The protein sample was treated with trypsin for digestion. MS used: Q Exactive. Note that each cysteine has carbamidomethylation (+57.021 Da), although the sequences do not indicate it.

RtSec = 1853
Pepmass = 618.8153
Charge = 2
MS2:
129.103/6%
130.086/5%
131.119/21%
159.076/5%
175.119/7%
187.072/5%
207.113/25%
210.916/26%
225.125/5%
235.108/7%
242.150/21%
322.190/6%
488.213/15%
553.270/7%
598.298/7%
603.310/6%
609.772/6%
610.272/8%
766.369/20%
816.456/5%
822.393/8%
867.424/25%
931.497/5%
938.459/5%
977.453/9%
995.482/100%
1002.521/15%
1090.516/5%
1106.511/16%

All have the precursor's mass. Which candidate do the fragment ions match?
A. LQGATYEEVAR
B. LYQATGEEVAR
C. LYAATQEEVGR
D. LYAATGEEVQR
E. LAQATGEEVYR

LQGATYEEVAR (A).

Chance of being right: 99%
Fragment annotation:
175.119 → y1
225.125 → b2-NH3
242.150 → b2
553.270 → y10-H2O++
603.310 → y5
766.369 → y6
867.424 → y7
938.459 → y8
995.482 → y9
1106.511 → y10-NH3